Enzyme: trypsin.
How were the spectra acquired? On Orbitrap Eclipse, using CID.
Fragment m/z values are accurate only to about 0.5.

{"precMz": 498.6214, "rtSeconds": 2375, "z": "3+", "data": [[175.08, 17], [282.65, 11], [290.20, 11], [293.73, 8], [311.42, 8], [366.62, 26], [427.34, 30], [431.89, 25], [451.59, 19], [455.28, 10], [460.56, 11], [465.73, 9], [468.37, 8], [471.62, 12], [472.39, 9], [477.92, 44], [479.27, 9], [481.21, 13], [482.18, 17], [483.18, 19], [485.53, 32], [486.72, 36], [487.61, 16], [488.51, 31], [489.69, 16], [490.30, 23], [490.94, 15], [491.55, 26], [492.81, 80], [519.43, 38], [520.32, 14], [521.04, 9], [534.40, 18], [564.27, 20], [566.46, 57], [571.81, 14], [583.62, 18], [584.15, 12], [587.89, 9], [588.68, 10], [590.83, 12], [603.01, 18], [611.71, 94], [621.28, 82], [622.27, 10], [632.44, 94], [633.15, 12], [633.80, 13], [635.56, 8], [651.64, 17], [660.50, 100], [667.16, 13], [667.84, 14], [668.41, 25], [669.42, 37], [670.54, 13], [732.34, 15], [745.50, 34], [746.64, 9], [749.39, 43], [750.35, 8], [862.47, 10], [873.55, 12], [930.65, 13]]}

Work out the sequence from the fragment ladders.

The precursor is at m/z 498.6214, its charge is 3+, and its neutral mass is 1492.842 Da.

With water plus a proton (19.018) as the starting point, the y ladder from the C-terminus reads:
y1 175.08: +156.06 = R
y2 290.20: +115.12 = D
y3 427.34: +137.14 = H
y4 564.27: +136.93 = H
y5 621.28: +57.01 = G
y6 749.39: +128.11 = Q
y7 862.47: +113.08 = L/I
What is left from the last y ion to MH+: 631.38 = residues not identified by this step

b ladder, starting at 1.007 for a proton, read from the N-terminus:
b2 519.43: +518.42 = a mass that would fit D + V, or L/I + T, after taking off the terminal +304.21
b3 632.44: +113.01 = L/I
b4 745.50: +113.06 = L/I
b5 873.55: +128.05 = Q
b6 930.65: +57.10 = G

The steps fix {518.42}LLQGHHDR, where a mass stands for residues that they leave open. Read L as L or I.

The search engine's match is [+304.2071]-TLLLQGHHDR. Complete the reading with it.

518.42: [+304.2071]-TL, 518.339 by calculation
Calculated mass 1492.844 Da; observed 1492.842 Da.

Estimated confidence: 99%
Peak identities: 175.08 -> y1 | 290.20 -> y2 | 311.42 -> y5^2+ | 427.34 -> y3 | 431.89 -> y7^2+ | 465.73 -> b6^2+ | 488.51 -> y8^2+ | 492.81 -> prec-H2O^3+ | 519.43 -> b2 | 520.32 -> b2 13C | 534.40 -> b7^2+ | 564.27 -> y4 | 603.01 -> b8^2+ | 621.28 -> y5 | 622.27 -> y5 13C | 632.44 -> b3 | 660.50 -> b9^2+ | 732.34 -> y6-NH3 | 745.50 -> b4 | 746.64 -> b4 13C | 749.39 -> y6 | 750.35 -> y6 13C | 862.47 -> y7 | 873.55 -> b5 | 930.65 -> b6